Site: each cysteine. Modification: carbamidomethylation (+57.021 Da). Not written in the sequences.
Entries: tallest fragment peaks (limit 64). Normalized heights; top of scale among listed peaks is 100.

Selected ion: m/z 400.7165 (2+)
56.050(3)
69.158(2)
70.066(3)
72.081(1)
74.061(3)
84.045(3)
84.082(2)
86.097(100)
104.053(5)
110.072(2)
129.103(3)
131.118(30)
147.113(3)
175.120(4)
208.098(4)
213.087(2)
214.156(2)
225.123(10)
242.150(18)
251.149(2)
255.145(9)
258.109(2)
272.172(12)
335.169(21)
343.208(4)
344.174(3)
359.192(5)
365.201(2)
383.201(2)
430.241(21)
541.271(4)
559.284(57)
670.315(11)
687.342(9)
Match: LQESAPR
Match confidence: 0.99
Modified residues: none
Molecular formula: C33H57N11O12
Calculated monoisotopic mass: 799.4188 Da
Matched intensity: 81%
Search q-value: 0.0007
Source protein: DUF4175 domain-containing protein (F7D13_17235, A0ABX6ERY9)
Protein positions: 88-94
Measured neutral mass: 799.418 Da
Fragment annotation: 70.07 imm P; 84.05 imm E-H2O; 86.10 imm L/I; 175.12 y1; 214.16 a2; 225.12 b2-NH3; 242.15 b2; 255.15 y2-NH3; 258.11 internal-QE; 272.17 y2; 335.17 y6-H2O^2; 343.21 y3; 344.17 y6^2; 430.24 y4; 541.27 y5-H2O; 559.28 y5; 670.32 y6-NH3; 687.34 y6

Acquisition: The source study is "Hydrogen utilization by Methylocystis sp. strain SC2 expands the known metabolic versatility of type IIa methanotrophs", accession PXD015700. The specimen is from Methylocystis hydrogenophila. Sample conditions: strain: SC2; material: cells. Peptides were generated by digestion with trypsin. Note that the instrument was Q Exactive.